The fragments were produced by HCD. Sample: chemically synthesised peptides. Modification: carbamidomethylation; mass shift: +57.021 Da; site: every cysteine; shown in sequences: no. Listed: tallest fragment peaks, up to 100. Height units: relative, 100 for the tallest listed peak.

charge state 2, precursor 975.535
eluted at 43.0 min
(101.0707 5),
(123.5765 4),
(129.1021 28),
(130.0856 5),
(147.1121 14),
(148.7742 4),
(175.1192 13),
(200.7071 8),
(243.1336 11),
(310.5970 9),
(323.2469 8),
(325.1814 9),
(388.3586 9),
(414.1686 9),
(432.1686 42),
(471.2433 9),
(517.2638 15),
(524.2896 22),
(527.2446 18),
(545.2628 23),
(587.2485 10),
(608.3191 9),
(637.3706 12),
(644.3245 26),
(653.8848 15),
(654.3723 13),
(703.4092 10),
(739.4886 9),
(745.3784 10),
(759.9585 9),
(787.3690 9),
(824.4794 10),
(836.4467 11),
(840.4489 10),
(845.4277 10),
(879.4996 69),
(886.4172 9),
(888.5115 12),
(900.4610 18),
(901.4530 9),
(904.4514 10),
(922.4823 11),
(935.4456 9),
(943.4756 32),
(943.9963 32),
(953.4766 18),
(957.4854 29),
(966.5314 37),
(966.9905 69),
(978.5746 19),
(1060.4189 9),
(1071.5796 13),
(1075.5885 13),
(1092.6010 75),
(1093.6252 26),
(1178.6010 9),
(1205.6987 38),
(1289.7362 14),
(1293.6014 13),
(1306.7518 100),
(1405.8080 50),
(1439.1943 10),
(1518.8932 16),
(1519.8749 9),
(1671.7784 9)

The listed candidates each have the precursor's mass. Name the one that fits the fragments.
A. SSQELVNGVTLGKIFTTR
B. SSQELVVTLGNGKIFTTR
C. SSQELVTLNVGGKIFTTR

Which one? C, SSQELVTLNVGGKIFTTR. Ion matches (b and y): 14 for A, 14 for B and 20 for C.

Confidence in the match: 0.99
Peak annotations: 175.12 = y1 | 524.29 = y4 | 637.37 = y5 | 879.50 = y8 | 978.57 = y9 | 1092.60 = y10 | 1205.70 = y11 | 1306.75 = y12 | 653.88 = y12(2+) | 1405.81 = y13 | 703.41 = y13(2+) | 1518.89 = y14 | 759.96 = y14(2+) | 824.48 = y15(2+) | 888.51 = y16(2+) | 432.17 = b4 | 545.26 = b5 | 644.32 = b6 | 745.38 = b7 | 1071.58 = b10 | 1075.59 = y10-NH3 | 1289.74 = y12-NH3 | 414.17 = b4-H2O | 527.24 = b5-H2O | 840.45 = b8-H2O | 517.26 = a5 | 966.53 = precursor-H2O(2+) | 243.13 = internal EL | 101.07 = immonium Q